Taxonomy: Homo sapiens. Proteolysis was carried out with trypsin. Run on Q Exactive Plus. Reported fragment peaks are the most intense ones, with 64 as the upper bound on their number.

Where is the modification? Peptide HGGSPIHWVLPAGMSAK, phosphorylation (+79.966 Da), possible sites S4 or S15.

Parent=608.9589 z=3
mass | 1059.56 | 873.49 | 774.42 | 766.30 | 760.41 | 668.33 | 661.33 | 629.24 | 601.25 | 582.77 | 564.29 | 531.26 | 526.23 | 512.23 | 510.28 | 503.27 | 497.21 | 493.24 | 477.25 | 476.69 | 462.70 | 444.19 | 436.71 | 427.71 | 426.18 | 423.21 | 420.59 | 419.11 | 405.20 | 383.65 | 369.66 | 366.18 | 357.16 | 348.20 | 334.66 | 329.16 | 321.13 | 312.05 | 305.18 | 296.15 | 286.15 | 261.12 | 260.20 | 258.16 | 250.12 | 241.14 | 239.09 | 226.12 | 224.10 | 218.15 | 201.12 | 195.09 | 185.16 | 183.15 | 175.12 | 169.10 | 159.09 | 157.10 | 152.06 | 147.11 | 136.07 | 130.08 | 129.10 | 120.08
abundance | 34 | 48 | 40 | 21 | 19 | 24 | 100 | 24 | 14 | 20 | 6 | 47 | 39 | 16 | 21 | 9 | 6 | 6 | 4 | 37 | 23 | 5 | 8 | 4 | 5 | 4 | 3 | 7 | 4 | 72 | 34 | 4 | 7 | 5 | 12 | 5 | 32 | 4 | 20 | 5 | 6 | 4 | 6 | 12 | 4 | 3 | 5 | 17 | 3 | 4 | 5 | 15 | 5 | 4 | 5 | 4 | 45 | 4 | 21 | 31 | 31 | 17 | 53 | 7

b_7++ at 383.65, y_7 at 661.33 and y_9 at 873.49 can be matched with the modification on S4, but not with it on S15. Position of the modification: S4. Written out: HGGS[Phospho]PIHWVLPAGMSAK.

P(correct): 0.99
What each peak is:
y_7	661.33
b_7++	383.65
y_1-H2O	129.10
y_9	873.49
b_6-H3PO4	531.26
imm W	159.09
y_8	774.42
b_9++	526.23
b_8++	476.69
y_10	1059.56
b_4-H3PO4	321.13
y_1	147.11
b_7-H3PO4	668.33
b_6	629.24
b_7	766.30
y_3	305.18
b_10++	582.77
int PAG	226.12
b_2	195.09
a_6	601.25
b_7-H3PO4++	334.66
int WV-CO	258.16
b_4	419.11
int PAGM	357.16
y_5	493.24
int WV	286.15
y_2-NH3	201.12
int PIH	348.20
int PAGMS	444.19
b_8-H3PO4++	427.71
int PA	169.10
int HWV	423.21
y_2	218.15